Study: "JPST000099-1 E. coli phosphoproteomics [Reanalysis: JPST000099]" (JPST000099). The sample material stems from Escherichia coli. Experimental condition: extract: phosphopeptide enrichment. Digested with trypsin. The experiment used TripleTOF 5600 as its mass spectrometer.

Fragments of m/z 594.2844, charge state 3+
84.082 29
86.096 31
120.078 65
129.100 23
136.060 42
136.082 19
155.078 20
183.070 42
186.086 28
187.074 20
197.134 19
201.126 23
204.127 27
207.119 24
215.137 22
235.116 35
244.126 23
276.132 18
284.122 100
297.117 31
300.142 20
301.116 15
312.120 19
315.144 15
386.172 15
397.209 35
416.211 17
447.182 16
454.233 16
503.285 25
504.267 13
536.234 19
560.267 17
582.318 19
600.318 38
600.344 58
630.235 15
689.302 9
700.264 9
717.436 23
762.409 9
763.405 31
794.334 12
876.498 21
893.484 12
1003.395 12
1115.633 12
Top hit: EAEGQDFQLYPGELGK 90%
Calculated monoisotopic mass: 1779.8315 Da
Error: -0.1 ppm
Cleavages seen: 5 of 15
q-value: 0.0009
From protein: Probable Fe(2+)-trafficking protein (yggX, P0A8P4)
Species: Escherichia coli
Measured neutral mass: 1779.831 Da
Order not fixed by the main ion series: E1-D6, F7-Q8, G12-K16
Interpreted peaks:
| m/z | ion |
|---|---|
| 600.344 | y6 |
| 86.096 | imm L/I |
| 763.405 | y7 |
| 84.082 | imm K-NH3 |
| 503.285 | y5 |
| 876.498 | y8 |
| 312.120 | b3-H2O |
| 582.318 | y6-H2O |
| 630.235 | b6 |